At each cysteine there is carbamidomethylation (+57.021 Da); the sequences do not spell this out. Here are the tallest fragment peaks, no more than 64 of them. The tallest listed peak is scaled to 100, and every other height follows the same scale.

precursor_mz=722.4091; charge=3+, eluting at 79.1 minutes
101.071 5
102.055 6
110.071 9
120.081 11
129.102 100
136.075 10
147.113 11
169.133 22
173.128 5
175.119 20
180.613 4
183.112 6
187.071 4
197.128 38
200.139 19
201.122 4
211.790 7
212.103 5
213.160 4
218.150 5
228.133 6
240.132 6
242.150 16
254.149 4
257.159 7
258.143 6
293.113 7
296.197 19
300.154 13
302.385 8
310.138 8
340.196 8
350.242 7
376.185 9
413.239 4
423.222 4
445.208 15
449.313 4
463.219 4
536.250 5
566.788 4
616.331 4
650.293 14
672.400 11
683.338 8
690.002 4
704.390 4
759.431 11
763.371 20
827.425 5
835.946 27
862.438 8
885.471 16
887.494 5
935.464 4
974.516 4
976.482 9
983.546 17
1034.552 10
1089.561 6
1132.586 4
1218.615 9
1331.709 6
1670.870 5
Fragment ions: y1 at 147.113 | y4 at 536.250 | y5 at 650.293 | y6 at 763.371 | y7 at 862.438 | y8 at 976.482 | y9 at 1089.561 | y10 at 1218.615 | y11 at 1331.709 | y14 at 1670.870 | y14++ at 835.946 | y15++ at 885.471 | y17++ at 983.546 | b2 at 200.139 | y1-H2O at 129.102 | y2-H2O at 257.159 | y2-NH3 at 258.143 | y7-NH3++ at 423.222 | y14-NH3++ at 827.425 | y17-H2O++ at 974.516 | b2-NH3 at 183.112 | internal-PVV at 296.197 | internal-PNK at 340.196 | imm. Q at 101.071 | imm. E at 102.055
Putative IDs: {"AKPVVPNKIEINVLNTCQK": "99%"}
Modified residues: only the fixed ones; Molecular formula: C95H165N27O28S; Calculated mass: 2164.2038 Da; Error: +0.8 ppm; Cleavages seen: 12 of 18; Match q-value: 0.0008; Species: Mus musculus; Neutral mass: 2164.205 Da; Order not fixed by the main ion series: A1-K2, P3-V4, P6-K8, T16-Q18

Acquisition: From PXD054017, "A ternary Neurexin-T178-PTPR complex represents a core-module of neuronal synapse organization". Organisms in this study: Mus musculus and Rattus norvegicus. Recorded for this sample: material: brain membrane fraction; treatment: none (input membranes); method: Q Exactive HF-X, HCD top25. The proteins had been digested by trypsin. Tandem mass spectra were obtained by HCD.